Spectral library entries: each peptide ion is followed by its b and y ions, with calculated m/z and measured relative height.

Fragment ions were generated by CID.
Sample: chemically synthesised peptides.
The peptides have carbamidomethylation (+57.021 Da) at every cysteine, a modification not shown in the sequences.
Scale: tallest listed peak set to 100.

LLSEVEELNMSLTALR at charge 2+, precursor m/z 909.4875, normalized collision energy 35
288.2030=11.0 "y2"
314.2074=2.0 "b3"
359.2401=23.0 "y3"
443.2500=7.0 "b4"
453.2473=1.0 "y8²⁺"
460.2878=62.0 "y4"
542.3184=13.0 "b5"
573.3719=41.0 "y5"
574.3106=17.0 "y10²⁺"
638.8319=1.0 "y11²⁺"
660.4039=100.0 "y6"
671.3610=11.0 "b6"
688.3661=5.0 "y12²⁺"
752.8875=1.0 "y13²⁺"
791.4444=52.0 "y7"
796.4034=15.0 "y14²⁺"
800.4036=29.0 "b7"
852.9455=2.0 "y15²⁺"
905.4873=8.0 "y8"
913.4877=3.0 "b8"
1018.5714=58.0 "y9"
1027.5306=18.0 "b9"
1147.6140=51.0 "y10"
1158.5710=42.0 "b10"
1245.6031=15.0 "b11"
1276.6566=80.0 "y11"
1358.6871=19.0 "b12"
1375.7250=20.0 "y12"
1459.7349=11.0 "b13"
1504.7676=3.0 "y13"
1530.7720=6.0 "b14"
1591.7996=8.0 "y14"
1643.8561=9.0 "b15"

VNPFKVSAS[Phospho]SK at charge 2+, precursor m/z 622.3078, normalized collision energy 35
214.1186=2.0 "b2"
234.1448=1.0 "y2"
458.2398=3.0 "b4"
467.2257=22.0 "y8²⁺"
472.1803=2.0 "y4"
505.7390=1.0 "b9²⁺"
515.7521=24.0 "y9²⁺"
549.2550=2.0 "b10²⁺"
559.2123=3.0 "y5"
572.7736=100.0 "y10²⁺"
658.2808=2.0 "y6"
685.4032=1.0 "b6"
786.3757=1.0 "y7"
933.4442=2.0 "y8"
1030.4969=7.0 "y9"

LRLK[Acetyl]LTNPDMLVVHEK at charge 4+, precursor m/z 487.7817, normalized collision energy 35
185.1322=1.0 "b4³⁺"
207.1108=1.0 "y3²⁺"
256.6450=3.0 "y4²⁺"
270.1924=4.0 "b2"
276.1554=4.0 "y2"
277.1947=22.0 "b4²⁺"
306.1792=8.0 "y5²⁺"
333.7367=26.0 "b5²⁺"
356.5233=35.0 "y9³⁺"
362.7213=5.0 "y6²⁺"
383.2765=7.0 "b3"
384.2605=49.0 "b6²⁺"
394.5376=11.0 "y10³⁺"
408.8972=1.0 "b10³⁺"
413.2143=10.0 "y3"
428.2415=33.0 "y7²⁺"
441.2820=34.0 "b7²⁺"
465.9149=12.0 "y12³⁺"
479.6147=72.0 "b12³⁺"
512.2827=29.0 "y4"
522.6167=2.0 "y13³⁺"
534.2813=100.0 "y9²⁺"
547.3218=6.0 "b9²⁺"
553.3820=28.0 "b4"
558.3237=3.0 "b14³⁺"
560.3114=15.0 "y14³⁺"
591.3028=54.0 "y10²⁺"
601.3380=5.0 "b15³⁺"
611.3511=23.0 "y5"
612.8421=16.0 "b10²⁺"
641.8267=73.0 "y11²⁺"
666.4661=17.0 "b5"
669.3841=2.0 "b11²⁺"
698.3687=56.0 "y12²⁺"
724.4352=4.0 "y6"
767.5138=4.0 "b6"
768.4525=2.0 "b13²⁺"
855.4757=2.0 "y7"
881.5567=6.0 "b7"
1067.5554=1.0 "y9"

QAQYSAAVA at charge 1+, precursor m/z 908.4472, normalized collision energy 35
491.2249=1.0 "b4"
578.2569=2.0 "b5"
581.2930=2.0 "y6"
649.2940=7.0 "b6"
709.3515=2.0 "y7"
720.3311=24.0 "b7"
819.3995=100.0 "b8"

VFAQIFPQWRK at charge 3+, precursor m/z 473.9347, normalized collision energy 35
247.1441=9.0 "b2"
318.1812=1.0 "b3"
357.7059=2.0 "y5²⁺"
431.2401=2.0 "y6²⁺"
446.2398=1.0 "b4"
487.7822=4.0 "y7²⁺"
551.8115=8.0 "y8²⁺"
587.3300=100.0 "y9²⁺"
660.8642=23.0 "y10²⁺"